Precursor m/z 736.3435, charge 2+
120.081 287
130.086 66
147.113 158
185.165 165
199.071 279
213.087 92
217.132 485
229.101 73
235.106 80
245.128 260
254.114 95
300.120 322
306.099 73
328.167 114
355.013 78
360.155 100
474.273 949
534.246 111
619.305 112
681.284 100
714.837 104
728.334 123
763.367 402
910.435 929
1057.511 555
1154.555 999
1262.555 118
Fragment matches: y1 +K (147.113); y4 +PMV (474.273); y7 +SSD (763.367); y8 +F (910.435); y9 +F (1057.511); y10 +P (1154.555); y1-NH3 (130.086); y11-H2O²⁺ (619.305); b2-H2O (199.071); b3-H2O (300.120); internal DP (213.087); internal PF-CO (217.132); internal PM (229.101); internal FS (235.106); internal PF (245.128); internal PMV (328.167); internal PFFSSD (681.284); immonium F (120.081)
Best match: DTTPFFSSDPMVK (confidence 0.99)
Modifications: none | Formula: C66H98N14O22S | Error: +1.6 ppm | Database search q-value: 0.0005 | Source protein: Leucine-rich repeat-containing protein DDB_G0290503 isoform X1 (LOC113509037, A0A7E5X4E8) | Location: 889-901 | Species: Trichoplusia ni | Residues whose order the peaks leave open: D1-T3, S7-D9, P10-V12

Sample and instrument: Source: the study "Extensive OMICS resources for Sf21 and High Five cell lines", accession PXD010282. Species in the dataset: Spodoptera frugiperda and Trichoplusia ni. Recorded for this sample: strain: High Five; material: cells; extract: tryptic peptides, high pH reversed-phase prefractionated; method: MaxQuant Andromeda peak list, HCD FTMS. Digestion was done with trypsin. Fragments with a clear isotope pattern were recalculated as singly charged ions.